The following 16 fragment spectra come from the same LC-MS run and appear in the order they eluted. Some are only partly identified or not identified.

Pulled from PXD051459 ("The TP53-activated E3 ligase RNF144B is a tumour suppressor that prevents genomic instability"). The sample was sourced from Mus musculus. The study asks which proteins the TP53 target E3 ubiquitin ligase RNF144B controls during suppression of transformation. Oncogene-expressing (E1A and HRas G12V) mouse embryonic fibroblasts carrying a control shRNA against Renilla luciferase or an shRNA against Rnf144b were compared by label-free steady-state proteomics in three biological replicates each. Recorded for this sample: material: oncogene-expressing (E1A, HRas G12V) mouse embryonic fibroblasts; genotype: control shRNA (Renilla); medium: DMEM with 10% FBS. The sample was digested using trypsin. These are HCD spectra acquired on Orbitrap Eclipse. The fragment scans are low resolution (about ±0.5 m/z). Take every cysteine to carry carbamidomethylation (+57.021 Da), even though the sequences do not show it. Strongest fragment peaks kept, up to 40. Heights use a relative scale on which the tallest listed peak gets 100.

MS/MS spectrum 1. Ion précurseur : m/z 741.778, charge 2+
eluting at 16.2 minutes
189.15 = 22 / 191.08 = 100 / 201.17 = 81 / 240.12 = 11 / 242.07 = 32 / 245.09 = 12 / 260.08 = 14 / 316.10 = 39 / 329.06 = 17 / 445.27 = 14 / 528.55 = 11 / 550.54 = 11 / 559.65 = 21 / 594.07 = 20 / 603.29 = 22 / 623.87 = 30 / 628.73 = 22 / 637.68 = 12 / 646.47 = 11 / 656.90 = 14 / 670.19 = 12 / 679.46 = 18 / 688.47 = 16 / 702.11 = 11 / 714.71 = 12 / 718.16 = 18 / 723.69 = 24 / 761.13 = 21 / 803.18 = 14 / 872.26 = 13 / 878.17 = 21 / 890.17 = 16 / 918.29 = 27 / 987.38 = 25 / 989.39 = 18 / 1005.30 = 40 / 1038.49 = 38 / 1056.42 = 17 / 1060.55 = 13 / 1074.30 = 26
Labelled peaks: 191.08 is y2, 718.16 is y7, 878.17 is y8, 1038.49 is y9, 201.17 is b2, 316.10 is b3, 445.27 is b4, 989.39 is b8, 603.29 is b10²⁺, 260.08 is y3-H2O
Best candidate: SLDECCHSESSTA (99%)
Termini: one end was not made by the enzyme

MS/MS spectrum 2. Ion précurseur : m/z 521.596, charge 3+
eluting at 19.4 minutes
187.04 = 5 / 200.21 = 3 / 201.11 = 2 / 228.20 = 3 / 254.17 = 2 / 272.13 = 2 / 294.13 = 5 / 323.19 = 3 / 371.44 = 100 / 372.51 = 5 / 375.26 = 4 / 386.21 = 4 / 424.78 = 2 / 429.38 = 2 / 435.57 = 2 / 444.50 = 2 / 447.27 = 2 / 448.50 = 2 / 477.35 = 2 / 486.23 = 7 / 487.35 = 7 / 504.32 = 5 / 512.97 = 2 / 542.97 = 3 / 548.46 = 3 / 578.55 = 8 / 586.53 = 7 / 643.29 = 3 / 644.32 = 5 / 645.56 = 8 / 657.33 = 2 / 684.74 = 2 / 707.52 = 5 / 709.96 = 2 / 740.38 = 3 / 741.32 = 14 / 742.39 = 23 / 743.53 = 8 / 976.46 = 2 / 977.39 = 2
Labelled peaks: 272.13 is y2, 386.21 is y4, 586.53 is y6, 657.33 is y7, 976.46 is b9, 645.56 is b13²⁺, 741.32 is y8-NH3, 977.39 is b9 M+1
Best candidate: GYRPENSTAVTGGPR via the M+1 peak (70%); else TVAQSQQLETSSQR (15%); else none of these (15%)
The evidence is split between these peptides.

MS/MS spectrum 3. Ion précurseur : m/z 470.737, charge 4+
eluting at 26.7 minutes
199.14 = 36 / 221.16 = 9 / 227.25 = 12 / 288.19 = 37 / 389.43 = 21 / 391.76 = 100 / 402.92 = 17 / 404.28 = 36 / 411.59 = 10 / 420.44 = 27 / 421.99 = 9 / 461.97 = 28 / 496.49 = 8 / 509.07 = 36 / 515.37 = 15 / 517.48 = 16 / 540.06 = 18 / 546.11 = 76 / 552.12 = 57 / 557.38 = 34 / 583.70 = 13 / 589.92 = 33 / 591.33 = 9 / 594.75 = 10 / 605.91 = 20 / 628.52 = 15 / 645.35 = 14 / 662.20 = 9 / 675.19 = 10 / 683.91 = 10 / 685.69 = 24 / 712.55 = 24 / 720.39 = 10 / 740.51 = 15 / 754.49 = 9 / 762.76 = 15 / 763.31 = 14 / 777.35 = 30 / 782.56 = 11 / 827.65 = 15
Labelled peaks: 288.19 is y2, 645.35 is y5, 782.56 is y6, 391.76 is y6²⁺, 420.44 is y7²⁺, 662.20 is y11²⁺, 712.55 is y12²⁺, 762.76 is y13²⁺, 509.07 is y13³⁺, 827.65 is y14²⁺, 552.12 is y14³⁺, 589.92 is y15³⁺, 227.25 is b2, 199.14 is a2, 517.48 is y4 or y9-H2O²⁺
Best candidate: LLETTDRPDGHQNN(deam)LR (90%); else LLETTDRPDGHQN(deam)NLR (5%)
Too few site-determining ions to place the modification firmly.

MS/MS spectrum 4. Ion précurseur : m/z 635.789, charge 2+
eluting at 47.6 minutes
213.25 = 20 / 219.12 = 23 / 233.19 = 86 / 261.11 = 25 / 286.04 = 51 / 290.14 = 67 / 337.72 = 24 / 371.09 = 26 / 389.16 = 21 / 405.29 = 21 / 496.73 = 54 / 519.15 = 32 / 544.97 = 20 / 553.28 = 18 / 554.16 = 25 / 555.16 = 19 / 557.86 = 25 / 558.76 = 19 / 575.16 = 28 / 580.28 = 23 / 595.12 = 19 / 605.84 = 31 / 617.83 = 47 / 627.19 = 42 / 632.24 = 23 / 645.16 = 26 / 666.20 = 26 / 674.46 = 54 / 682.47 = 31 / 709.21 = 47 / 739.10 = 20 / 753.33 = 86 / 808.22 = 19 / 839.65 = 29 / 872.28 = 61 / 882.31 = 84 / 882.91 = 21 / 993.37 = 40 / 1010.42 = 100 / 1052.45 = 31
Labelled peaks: 290.14 is y2, 405.29 is y3, 519.15 is y4, 666.20 is y5, 753.33 is y6, 882.31 is y7, 1010.42 is y8, 261.11 is b2, 389.16 is b3, 553.28 is y9-H2O²⁺, 371.09 is b3-H2O, 233.19 is a2, 627.19 is precursor-H2O²⁺
Best candidate: FLQESFNN(deam)DR (95%)

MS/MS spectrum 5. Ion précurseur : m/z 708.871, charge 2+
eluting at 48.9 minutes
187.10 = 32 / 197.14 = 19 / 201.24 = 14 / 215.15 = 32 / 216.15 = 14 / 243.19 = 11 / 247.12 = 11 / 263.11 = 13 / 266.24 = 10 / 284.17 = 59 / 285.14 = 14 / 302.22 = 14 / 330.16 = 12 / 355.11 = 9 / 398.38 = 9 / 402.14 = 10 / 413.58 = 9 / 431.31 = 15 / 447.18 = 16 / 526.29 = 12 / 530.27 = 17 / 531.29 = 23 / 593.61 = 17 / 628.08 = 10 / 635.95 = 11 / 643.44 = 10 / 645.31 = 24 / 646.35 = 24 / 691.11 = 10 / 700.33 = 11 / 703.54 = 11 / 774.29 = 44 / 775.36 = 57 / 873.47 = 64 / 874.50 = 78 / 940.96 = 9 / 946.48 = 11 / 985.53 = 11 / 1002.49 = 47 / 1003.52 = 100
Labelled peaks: 402.14 is y3, 530.27 is y4, 645.31 is y5, 774.29 is y6, 873.47 is y7, 1002.49 is y8, 215.15 is b2, 302.22 is b3, 643.44 is b6, 197.14 is b2-H2O, 284.17 is b3-H2O, 526.29 is b5-H2O, 187.10 is a2
Best candidate: ITSLEVEN(deam)QNLR (80%); else ITSLEVENQ(deam)NLR (15%)
Too few site-determining ions to place the modification firmly.

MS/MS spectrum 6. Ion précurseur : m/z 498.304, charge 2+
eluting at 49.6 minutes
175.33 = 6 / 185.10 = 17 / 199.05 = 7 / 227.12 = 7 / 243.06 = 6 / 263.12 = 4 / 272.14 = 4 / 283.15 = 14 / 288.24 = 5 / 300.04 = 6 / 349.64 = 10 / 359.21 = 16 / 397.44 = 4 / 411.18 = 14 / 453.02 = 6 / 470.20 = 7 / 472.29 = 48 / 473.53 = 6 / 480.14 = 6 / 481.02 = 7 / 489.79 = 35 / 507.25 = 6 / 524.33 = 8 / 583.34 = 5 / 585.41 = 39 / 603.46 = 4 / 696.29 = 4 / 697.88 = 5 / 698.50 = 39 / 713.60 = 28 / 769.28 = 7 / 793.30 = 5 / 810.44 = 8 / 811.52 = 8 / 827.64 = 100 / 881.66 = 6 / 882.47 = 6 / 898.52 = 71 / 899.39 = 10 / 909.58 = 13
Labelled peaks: 288.24 is y2, 359.21 is y3, 472.29 is y4, 585.41 is y5, 713.60 is y6, 827.64 is y7, 898.52 is y8, 283.15 is b3, 411.18 is b4, 524.33 is b5, 810.44 is y7-NH3, 507.25 is b5-NH3, 489.79 is precursor-H2O²⁺, 899.39 is y8 M+1
Best candidate: PANQLLALR (99%)

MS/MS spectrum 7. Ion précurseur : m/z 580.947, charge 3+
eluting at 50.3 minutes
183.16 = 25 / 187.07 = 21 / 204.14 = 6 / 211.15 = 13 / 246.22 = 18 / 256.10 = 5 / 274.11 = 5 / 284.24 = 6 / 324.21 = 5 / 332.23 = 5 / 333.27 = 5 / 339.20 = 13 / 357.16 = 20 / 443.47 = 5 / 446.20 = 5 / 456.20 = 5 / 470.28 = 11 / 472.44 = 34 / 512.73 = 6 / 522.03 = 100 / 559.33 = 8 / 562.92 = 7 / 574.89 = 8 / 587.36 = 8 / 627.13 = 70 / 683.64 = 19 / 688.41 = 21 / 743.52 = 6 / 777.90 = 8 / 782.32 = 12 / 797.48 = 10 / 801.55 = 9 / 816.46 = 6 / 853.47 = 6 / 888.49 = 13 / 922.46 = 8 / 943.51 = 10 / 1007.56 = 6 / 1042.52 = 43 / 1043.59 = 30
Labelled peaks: 246.22 is y2, 472.44 is b5, 782.32 is b7, 512.73 is b9²⁺, 627.13 is b11²⁺, 683.64 is b12²⁺, 357.16 is y3-H2O, 470.28 is y4-H2O, 1007.56 is b9-NH3, 187.07 is a2, 574.89 is precursor-H2O³⁺
Best candidate: DVDAAYM(ox)NKVELEAR via the M+1 peak (20%); else M(ox)ARATFDMNAAGLEAR (5%); else none of these (75%)
The evidence is split between these peptides.

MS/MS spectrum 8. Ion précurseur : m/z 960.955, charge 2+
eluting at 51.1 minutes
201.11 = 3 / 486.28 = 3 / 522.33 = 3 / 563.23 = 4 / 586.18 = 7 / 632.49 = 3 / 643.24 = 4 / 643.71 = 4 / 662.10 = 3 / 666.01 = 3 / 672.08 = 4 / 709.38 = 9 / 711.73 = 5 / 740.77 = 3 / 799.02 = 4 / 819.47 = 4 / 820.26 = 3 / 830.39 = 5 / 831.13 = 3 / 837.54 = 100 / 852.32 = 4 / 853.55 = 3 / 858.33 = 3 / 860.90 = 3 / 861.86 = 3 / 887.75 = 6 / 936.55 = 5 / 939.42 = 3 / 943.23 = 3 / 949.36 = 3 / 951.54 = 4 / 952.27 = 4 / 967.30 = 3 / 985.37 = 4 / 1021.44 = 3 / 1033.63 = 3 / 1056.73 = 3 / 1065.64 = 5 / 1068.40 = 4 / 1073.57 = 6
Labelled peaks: 586.18 is y5, 643.24 is y6, 837.54 is y8, 936.55 is y9, 1065.64 is y10, 860.90 is y16²⁺, 201.11 is b2, 522.33 is b5, 985.37 is b9, 819.47 is y8-H2O, 967.30 is b9-H2O
Best candidate: SLYSACSSEVPPGPVDQK (90%)
Termini: one end was not made by the enzyme

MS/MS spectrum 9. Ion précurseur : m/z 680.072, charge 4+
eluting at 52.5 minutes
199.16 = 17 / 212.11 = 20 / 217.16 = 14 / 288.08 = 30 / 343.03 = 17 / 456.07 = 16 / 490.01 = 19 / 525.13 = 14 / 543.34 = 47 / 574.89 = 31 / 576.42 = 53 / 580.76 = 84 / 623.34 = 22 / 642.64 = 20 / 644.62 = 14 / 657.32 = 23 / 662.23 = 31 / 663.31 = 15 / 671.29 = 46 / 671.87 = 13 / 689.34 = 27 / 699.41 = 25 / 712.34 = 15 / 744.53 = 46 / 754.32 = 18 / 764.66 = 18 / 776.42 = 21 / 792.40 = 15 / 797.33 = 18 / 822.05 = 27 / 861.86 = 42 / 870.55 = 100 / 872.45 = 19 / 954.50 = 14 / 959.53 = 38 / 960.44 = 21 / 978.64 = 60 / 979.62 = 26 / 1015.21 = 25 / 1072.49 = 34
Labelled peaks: 754.32 is y6, 954.50 is y8, 699.41 is y12²⁺, 764.66 is y13²⁺, 822.05 is y14²⁺, 870.55 is y15²⁺, 580.76 is y15³⁺, 1015.21 is y18²⁺, 576.42 is b6, 689.34 is b7, 776.42 is b8, 978.64 is b10, 490.01 is b10²⁺, 979.62 is b10 M+1
Best candidate: KPGPPVLSSDPNMLSNEEAGHHFEQ (90%)
Termini: one end was not made by the enzyme

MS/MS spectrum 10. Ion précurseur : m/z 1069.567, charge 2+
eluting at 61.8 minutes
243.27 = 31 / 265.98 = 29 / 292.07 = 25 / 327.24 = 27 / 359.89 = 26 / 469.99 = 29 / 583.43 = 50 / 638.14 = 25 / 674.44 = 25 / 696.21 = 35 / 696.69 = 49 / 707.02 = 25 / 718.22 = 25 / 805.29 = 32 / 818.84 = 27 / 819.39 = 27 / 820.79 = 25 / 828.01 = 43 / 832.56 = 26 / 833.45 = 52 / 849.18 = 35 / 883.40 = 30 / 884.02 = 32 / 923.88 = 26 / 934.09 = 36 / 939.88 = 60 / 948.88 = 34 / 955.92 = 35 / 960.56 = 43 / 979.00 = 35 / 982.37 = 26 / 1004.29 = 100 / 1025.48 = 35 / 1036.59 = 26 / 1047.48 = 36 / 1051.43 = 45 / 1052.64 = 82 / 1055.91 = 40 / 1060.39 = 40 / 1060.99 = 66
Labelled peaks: 638.14 is y5, 849.18 is y7, 469.99 is b4, 583.43 is b5, 696.21 is b6, 833.45 is b7, 1047.48 is b9, 819.39 is b14²⁺, 1060.39 is precursor-H2O²⁺
Best candidate: GFQHLLHTLNQPNHQLQL (99%)
Termini: one end was not made by the enzyme

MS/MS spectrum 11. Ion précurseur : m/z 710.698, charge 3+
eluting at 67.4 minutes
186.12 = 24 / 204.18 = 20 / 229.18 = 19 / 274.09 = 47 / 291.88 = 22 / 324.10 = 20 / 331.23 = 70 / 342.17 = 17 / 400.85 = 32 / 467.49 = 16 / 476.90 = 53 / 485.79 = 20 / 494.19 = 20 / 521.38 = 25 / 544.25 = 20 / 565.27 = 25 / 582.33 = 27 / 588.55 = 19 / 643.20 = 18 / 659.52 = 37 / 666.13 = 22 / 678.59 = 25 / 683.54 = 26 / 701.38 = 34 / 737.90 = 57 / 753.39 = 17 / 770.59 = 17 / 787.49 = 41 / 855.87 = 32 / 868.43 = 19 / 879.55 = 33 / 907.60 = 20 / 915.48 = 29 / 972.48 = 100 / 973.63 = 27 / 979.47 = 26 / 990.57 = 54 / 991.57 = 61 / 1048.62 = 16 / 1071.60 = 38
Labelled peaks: 274.09 is y2, 544.25 is y5, 659.52 is y6, 787.49 is y7, 915.48 is y8, 972.48 is y9, 1071.60 is y10, 666.13 is y13²⁺, 701.38 is b7, 400.85 is b8²⁺, 879.55 is b18²⁺, 342.17 is b3-NH3, 485.79 is b10-H2O²⁺, 521.38 is b11-H2O²⁺, 331.23 is a3, 973.63 is y9 M+1
Best candidate: QETAASLVTSAVGQQN(deam)GNVVR (98%)

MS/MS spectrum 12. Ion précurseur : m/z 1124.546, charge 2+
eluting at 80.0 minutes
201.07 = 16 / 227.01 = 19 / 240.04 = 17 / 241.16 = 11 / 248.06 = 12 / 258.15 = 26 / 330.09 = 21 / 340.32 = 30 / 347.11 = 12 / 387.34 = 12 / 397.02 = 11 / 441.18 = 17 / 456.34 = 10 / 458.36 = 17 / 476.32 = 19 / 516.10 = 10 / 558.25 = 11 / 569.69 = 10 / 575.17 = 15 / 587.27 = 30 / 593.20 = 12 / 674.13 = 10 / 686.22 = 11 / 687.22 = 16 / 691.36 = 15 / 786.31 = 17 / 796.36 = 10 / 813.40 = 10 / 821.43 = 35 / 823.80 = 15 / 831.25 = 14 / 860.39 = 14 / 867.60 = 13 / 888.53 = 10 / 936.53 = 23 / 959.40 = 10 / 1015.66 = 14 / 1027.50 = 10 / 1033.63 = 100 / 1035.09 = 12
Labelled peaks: 248.06 is y2, 347.11 is y3, 476.32 is y4, 575.17 is y5, 821.43 is y7, 936.53 is y8, 1033.63 is y9, 201.07 is b2, 330.09 is b3, 587.27 is b5, 813.40 is b7, 1027.50 is b9, 558.25 is y5-NH3, 441.18 is b4-NH3, 796.36 is b7-NH3, 458.36 is b4 or y4-H2O, 1015.66 is y18-H2O²⁺ or y9-H2O
Best candidate: AEEQEPELTSTPN(deam)FVVEVTK (98%)

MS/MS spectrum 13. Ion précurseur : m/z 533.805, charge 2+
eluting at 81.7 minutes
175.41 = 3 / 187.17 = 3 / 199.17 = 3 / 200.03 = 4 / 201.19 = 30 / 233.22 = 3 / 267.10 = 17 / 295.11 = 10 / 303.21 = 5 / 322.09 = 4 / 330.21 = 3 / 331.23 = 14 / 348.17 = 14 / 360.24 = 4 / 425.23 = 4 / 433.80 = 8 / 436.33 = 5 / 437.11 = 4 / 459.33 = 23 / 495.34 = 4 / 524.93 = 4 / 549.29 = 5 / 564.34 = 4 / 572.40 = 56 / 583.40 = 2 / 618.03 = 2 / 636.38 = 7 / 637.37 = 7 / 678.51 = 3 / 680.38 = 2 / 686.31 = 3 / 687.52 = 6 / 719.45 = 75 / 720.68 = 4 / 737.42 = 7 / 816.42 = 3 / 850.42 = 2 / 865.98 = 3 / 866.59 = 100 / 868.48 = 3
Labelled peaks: 331.23 is y3, 459.33 is y4, 572.40 is y5, 719.45 is y6, 360.24 is y6²⁺, 866.59 is y7, 433.80 is y7²⁺, 201.19 is b2, 348.17 is b3, 495.34 is b4, 330.21 is b3-H2O, 524.93 is precursor-H2O²⁺
Best candidate: SLFFLQGVR (99%)
Termini: one end was not made by the enzyme

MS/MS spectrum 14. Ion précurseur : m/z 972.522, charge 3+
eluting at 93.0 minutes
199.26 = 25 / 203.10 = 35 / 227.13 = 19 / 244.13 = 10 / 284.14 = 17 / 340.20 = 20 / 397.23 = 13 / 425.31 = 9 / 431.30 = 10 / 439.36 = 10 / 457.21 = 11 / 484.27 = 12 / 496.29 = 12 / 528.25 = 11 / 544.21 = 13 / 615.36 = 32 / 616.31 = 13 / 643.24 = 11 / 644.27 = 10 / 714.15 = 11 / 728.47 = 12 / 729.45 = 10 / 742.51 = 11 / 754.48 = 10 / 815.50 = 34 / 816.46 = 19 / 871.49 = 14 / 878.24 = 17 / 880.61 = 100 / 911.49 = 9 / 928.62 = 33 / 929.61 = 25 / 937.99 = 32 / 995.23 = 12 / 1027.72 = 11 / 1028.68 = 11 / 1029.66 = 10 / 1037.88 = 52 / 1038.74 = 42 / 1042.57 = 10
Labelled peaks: 244.13 is y2, 457.21 is y4, 528.25 is y5, 615.36 is y6, 728.47 is y7, 815.50 is y8, 928.62 is y9, 1027.72 is y10, 880.61 is y16²⁺, 937.99 is y17²⁺, 1037.88 is y19²⁺, 199.26 is b2, 742.51 is b7, 439.36 is y4-H2O, 871.49 is y16-H2O²⁺, 616.31 is y6 M+1, 816.46 is y8 M+1, 929.61 is y9 M+1
Best candidate: VVFGPELVSLDPEEQ(deam)FTVLSLSAGRPK (70%); else VVFGPELVSLDPEEQFTVLSLSAGRPK via the M+1 peak (5%); else none of these (25%)
The extra dalton could be deamidation or an isotope peak.

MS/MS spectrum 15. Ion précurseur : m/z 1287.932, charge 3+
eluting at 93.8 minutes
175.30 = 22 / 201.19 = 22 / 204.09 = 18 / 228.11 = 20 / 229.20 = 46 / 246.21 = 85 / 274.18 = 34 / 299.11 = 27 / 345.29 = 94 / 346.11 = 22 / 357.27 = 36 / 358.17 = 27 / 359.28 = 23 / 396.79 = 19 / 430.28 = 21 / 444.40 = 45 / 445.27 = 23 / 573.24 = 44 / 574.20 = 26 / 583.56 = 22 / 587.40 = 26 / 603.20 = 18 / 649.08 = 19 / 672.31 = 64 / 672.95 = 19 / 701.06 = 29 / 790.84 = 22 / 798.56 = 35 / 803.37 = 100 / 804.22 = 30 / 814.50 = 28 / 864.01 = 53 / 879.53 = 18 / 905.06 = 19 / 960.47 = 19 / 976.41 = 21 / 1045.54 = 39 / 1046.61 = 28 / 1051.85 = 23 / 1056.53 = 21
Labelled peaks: 246.21 is y2, 345.29 is y3, 444.40 is y4, 573.24 is y5, 672.31 is y6, 1045.54 is y9, 229.20 is b2, 649.08 is b11²⁺, 1056.53 is b18²⁺, 228.11 is y2-H2O, 201.19 is a2, 1046.61 is y9 M+1
Best candidate: VEEEDDTEHVLALNMLCLTEGATDECNVVEVVAR via the M+2 peak (85%); else none of these (15%)

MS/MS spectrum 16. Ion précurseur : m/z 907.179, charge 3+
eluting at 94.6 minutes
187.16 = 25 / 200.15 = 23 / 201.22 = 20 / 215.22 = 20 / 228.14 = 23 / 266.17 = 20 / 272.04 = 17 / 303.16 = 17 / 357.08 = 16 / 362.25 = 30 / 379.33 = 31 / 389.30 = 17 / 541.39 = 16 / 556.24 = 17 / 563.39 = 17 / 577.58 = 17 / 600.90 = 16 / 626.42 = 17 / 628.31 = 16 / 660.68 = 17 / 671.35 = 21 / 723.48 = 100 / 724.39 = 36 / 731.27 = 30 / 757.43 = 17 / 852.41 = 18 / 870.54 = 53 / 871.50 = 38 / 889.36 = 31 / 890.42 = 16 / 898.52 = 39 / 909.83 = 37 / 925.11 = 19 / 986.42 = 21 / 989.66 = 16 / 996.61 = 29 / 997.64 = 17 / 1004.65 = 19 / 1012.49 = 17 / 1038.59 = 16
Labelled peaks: 303.16 is y2, 626.42 is y5, 723.48 is y6, 362.25 is y6²⁺, 996.61 is y9, 266.17 is b3, 379.33 is b4, 757.43 is b8, 870.54 is b9, 989.66 is b20-H2O²⁺, 925.11 is y17²⁺ or b19-H2O²⁺, 724.39 is y6 M+1, 871.50 is b9 M+1, 997.64 is y9 M+1
Best candidate: APPLPPALLPALSQLQDSGEPPLIQR via the M+1 peak (90%)